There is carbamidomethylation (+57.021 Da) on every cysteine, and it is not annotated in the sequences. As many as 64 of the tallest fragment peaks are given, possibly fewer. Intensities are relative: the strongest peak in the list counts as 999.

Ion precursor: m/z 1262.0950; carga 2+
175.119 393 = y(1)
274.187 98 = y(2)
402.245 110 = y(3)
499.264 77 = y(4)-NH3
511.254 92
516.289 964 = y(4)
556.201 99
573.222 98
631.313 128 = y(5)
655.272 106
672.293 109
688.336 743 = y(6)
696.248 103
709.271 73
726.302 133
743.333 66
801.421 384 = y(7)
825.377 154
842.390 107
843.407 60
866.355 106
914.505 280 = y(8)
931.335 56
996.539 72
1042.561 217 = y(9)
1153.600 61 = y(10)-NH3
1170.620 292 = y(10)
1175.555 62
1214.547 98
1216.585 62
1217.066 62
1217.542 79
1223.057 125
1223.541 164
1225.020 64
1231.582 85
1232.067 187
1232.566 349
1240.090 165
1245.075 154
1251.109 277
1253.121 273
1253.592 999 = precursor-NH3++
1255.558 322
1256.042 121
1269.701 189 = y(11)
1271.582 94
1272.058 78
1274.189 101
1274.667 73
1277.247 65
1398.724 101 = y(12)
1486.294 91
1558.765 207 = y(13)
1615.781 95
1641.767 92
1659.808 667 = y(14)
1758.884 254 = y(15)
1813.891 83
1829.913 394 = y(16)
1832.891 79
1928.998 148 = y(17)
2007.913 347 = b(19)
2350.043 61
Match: NSAGNEVAVTCEVQQLLGDNQVR and a sodium ion in place of a proton (+21.982 Da), position not fixed by the fragments
How sure: 0.90
Alternatives: none close

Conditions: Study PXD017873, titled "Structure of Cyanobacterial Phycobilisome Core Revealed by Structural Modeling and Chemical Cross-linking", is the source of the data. The sample is from Synechocystis sp. PCC 6803 substr. GT-S. The study aims to model the structure of the cyanobacterial phycobilisome core and its coupling to the photosystems. Isolated phycobilisome core preparations were cross-linked with an isotope-coded cross-linker, and the cross-links were identified by mass spectrometry. The cross-link restraints were combined with homology modeling. Sample conditions: treatment: BS3 chemical cross-linking. The enzyme used for digestion was trypsin. Acquisition instrument: Q Exactive HF.